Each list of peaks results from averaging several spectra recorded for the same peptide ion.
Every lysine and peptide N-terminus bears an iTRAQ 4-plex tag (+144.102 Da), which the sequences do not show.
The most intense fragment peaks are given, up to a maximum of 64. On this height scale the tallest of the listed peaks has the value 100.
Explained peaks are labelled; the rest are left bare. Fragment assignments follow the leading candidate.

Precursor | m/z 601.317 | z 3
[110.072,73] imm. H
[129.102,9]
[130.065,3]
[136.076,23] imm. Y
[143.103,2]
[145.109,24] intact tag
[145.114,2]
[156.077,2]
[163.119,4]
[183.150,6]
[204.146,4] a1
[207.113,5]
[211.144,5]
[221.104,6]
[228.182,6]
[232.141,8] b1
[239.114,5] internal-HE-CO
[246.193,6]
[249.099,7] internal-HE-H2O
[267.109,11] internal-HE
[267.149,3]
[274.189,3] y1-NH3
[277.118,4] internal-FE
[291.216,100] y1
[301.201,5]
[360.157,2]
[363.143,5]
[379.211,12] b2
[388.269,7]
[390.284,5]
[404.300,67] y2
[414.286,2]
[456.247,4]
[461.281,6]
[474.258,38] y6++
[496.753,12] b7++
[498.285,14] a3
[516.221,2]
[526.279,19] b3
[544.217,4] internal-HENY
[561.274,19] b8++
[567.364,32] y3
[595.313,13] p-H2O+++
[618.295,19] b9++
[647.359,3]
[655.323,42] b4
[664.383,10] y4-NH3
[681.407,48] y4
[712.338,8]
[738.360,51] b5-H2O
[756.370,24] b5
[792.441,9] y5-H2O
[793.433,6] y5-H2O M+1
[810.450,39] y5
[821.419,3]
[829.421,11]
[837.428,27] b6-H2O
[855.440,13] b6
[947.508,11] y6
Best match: SFFETVHENYIK - 99%
PTMs: only the fixed ones
Formula: C79[13C]6H124N18[15N]2O23
Monoisotopic mass: 1800.9290 Da
Share of listed intensity explained: 86%
Bonds covered: 11 of 11

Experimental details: The origin of the sample is Plasmodium falciparum. The method of fragmentation was HCD.